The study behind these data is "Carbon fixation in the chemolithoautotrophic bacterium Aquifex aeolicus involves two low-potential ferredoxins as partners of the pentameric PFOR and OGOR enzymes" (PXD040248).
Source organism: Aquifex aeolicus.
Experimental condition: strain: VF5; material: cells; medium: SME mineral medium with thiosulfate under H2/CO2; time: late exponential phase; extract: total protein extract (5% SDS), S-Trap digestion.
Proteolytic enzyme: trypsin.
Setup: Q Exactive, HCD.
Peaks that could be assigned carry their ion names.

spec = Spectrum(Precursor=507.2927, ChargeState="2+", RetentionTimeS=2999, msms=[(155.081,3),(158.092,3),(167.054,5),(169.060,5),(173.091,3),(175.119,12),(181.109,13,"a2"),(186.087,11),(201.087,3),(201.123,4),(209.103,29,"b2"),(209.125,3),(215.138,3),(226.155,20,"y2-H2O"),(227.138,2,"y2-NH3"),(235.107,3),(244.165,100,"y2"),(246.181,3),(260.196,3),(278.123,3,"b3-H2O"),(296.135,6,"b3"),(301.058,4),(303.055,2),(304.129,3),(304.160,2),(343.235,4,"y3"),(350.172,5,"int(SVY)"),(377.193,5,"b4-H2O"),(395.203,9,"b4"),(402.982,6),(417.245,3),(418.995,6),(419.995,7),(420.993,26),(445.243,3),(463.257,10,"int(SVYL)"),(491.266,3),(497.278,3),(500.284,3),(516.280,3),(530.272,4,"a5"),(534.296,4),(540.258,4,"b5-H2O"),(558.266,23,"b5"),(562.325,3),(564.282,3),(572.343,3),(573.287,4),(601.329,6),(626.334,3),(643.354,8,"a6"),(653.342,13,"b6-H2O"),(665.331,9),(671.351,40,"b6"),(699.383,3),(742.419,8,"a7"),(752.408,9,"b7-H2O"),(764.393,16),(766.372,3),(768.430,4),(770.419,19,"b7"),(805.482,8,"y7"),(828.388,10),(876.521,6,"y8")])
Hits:
1) HASVYLVPK	high
Mods: none | Elemental formula: C48H76N12O12 | Precursor mass error: +0.3 ppm | Intensity explained: 62% | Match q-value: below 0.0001 | Source protein: Phosphoglycerate kinase (pgk, O66519) | Residues: 154-162 | Measured neutral mass: 1012.571 Da